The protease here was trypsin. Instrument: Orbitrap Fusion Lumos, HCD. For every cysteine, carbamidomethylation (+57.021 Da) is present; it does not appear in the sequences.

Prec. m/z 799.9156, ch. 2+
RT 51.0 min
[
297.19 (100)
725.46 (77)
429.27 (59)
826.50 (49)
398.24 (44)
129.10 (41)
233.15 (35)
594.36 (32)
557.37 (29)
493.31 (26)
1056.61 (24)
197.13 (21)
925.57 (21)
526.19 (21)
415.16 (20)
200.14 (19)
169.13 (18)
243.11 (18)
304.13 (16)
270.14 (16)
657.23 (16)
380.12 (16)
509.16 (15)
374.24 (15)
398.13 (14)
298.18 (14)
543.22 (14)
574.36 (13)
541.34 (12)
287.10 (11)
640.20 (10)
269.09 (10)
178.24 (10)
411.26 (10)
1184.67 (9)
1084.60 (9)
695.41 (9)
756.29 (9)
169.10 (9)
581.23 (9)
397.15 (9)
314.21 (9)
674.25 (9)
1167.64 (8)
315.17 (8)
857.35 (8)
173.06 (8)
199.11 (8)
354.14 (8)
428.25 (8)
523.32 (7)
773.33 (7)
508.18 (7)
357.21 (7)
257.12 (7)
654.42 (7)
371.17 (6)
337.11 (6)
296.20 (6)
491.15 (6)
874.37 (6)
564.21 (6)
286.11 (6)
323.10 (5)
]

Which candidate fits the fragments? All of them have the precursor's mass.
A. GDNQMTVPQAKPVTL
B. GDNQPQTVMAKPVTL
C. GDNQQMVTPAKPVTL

C fits best.

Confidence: secure, 99%
Identified fragments:
ion	m/z
int(PA)	169.10
int(PV-CO)	169.13
b2	173.06
int(PV)	197.13
int(TP)	199.11
int(AK)	200.14
y2	233.15
int(NQ)	243.11
int(QQ)	257.12
b3-H2O	269.09
int(TPA)	270.14
b3	287.10
int(PAK)	297.19
int(VTP)	298.18
y3-H2O	314.21
int(NQQ)	371.17
b4-H2O	397.15
b4-NH3	398.13
int(TPAK)	398.24
y4-H2O	411.26
b4	415.16
y4	429.27
int(PAKPV)	493.31
b5-NH3	526.19
b5	543.22
y5	557.37
int(PAKPVT)	594.36
b6-NH3	657.23
b6	674.25
y7	725.46
b7-NH3	756.29
b7	773.33
y8	826.50
b8-NH3	857.35
b8	874.37
y9	925.57
y10	1056.61
y11-NH3	1167.64
y11	1184.67